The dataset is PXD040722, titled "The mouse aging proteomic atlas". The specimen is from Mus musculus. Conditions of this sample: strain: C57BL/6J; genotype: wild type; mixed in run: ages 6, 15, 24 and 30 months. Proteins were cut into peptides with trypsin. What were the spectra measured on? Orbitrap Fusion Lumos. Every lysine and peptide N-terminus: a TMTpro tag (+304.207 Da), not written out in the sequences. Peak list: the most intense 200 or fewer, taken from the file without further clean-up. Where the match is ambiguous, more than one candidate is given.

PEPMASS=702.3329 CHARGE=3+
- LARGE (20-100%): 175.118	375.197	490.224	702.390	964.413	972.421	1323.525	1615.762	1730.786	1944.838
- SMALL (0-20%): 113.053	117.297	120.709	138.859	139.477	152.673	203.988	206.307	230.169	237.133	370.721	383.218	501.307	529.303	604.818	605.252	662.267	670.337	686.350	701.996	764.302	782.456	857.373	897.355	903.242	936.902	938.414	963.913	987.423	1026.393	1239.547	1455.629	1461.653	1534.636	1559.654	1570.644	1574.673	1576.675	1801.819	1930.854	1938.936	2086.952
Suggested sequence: SHPRPAEEYEDDAER (confidence 99%)
PTMs: only the fixed ones | Formula: C82[13C]7H134N24[15N]2O33 | Calculated mass: 2103.9782 Da | Precursor error: -0.6 ppm | Matched intensity: 50% | Bond coverage: 11 of 14 | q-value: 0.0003 | Species: Mus musculus | Measured neutral mass: 2103.977 Da | Residues the ladder does not order: P3-R4, P5-E7
Annotation: 175.118 y1; 375.197 y3; 383.218 b4-17^2; 490.224 y4; 501.307 a2; 529.303 b2; 604.818 b8^2; 605.252 y5; 662.267 y11^2; 686.350 b9^2; 782.456 b4; 857.373 y14^2; 897.355 y7; 1026.393 y8; 1323.525 y11; 1559.654 y13-17; 1576.675 y13; 1615.762 b11; 1730.786 b12; 1801.819 b13; 1930.854 b14